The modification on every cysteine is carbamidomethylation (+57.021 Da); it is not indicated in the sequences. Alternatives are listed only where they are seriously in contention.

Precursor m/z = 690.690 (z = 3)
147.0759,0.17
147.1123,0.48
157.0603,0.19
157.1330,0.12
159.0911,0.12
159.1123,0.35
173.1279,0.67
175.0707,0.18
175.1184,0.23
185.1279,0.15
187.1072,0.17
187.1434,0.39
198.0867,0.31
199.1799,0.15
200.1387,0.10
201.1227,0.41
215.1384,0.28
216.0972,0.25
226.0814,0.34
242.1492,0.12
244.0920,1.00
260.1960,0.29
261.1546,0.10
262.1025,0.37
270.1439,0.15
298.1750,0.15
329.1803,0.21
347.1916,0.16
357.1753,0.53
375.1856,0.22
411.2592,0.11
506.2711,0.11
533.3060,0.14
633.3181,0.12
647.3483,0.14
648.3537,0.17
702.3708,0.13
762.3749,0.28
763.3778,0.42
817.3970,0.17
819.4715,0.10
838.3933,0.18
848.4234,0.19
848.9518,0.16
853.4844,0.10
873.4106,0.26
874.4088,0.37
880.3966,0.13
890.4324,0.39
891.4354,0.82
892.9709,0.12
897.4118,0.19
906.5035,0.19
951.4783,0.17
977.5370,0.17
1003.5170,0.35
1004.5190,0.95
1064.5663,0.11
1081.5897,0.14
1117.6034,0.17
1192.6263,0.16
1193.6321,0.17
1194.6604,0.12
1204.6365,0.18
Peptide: GSAASPTGAHVADIYLANLNK, about even
Measured neutral mass: 2069.048 Da
Fragment ions:
147.0759,0.17 ?
147.1123,0.48 y1
157.0603,0.19 ?
157.1330,0.12 ?
159.0911,0.12 ?
159.1123,0.35 ?
173.1279,0.67 ?
175.0707,0.18 ?
175.1184,0.23 ?
185.1279,0.15 ?
187.1072,0.17 ?
187.1434,0.39 ?
198.0867,0.31 b3-H2O
199.1799,0.15 ?
200.1387,0.10 ?
201.1227,0.41 ?
215.1384,0.28 ?
216.0972,0.25 b3
226.0814,0.34 ?
242.1492,0.12 ?
244.0920,1.00 ?
260.1960,0.29 ?
261.1546,0.10 y2
262.1025,0.37 ?
270.1439,0.15 ?
298.1750,0.15 ?
329.1803,0.21 ?
347.1916,0.16 ?
357.1753,0.53 ?
375.1856,0.22 ?
411.2592,0.11 ?
506.2711,0.11 ?
533.3060,0.14 ?
633.3181,0.12 ?
647.3483,0.14 ?
648.3537,0.17 ?
702.3708,0.13 ?
762.3749,0.28 ?
763.3778,0.42 ?
817.3970,0.17 ?
819.4715,0.10 ?
838.3933,0.18 ?
848.4234,0.19 ?
848.9518,0.16 y16 2+
853.4844,0.10 ?
873.4106,0.26 ?
874.4088,0.37 ?
880.3966,0.13 ?
890.4324,0.39 ?
891.4354,0.82 ?
892.9709,0.12 ?
897.4118,0.19 ?
906.5035,0.19 ?
951.4783,0.17 ?
977.5370,0.17 ?
1003.5170,0.35 ?
1004.5190,0.95 ?
1064.5663,0.11 ?
1081.5897,0.14 ?
1117.6034,0.17 y10-NH3
1192.6263,0.16 ?
1193.6321,0.17 ?
1194.6604,0.12 ?
1204.6365,0.18 ?

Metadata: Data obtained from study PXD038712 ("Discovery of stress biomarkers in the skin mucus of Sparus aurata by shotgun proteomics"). Species: Sparus aurata. Sample details: material: skin mucus; treatment: hypoxia. Enzyme: trypsin. Tandem mass spectra were obtained on Q Exactive.